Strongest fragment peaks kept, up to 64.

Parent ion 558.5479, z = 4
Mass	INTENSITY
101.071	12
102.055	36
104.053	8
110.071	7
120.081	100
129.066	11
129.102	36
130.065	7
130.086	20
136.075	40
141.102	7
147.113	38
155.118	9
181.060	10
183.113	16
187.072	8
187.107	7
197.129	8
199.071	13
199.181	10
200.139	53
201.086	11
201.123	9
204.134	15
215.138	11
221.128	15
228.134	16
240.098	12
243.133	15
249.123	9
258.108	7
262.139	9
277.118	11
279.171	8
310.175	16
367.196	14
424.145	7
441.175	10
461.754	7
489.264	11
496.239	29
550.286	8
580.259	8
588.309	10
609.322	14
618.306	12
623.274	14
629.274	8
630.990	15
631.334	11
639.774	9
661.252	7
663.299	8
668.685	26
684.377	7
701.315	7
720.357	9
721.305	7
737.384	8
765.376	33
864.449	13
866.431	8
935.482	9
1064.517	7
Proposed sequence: NLIEVRADKQEAVFENLDK
Estimated probability: 0.99
Lower-ranked matches: -
Mods: none
Elemental formula: C97H159N27O33
Calculated mass: 2230.1594 Da
From protein: Sulfide:quinone oxidoreductase, mitochondrial (SQOR, Q9Y6N5)
Peak annotations: 101.071 (immonium Q), 102.055 (immonium E), 120.081 (immonium F), 129.102 (y1-H2O), 130.086 (y1-NH3), 147.113 (y1), 200.139 (a2), 228.134 (b2), 262.139 (y2), 489.264 (y4), 618.306 (y5), 630.990 (y16^3+), 668.685 (y17^3+), 765.376 (y6), 864.449 (y7), 935.482 (y8), 1064.517 (y9)

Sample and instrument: Sample from Homo sapiens. Sample conditions: material: colorectal tissue, microdissected cells (FFPE); clinical group: normal mucosa. Enzymatic digestion was performed using trypsin. The experiment used HCD for fragmentation.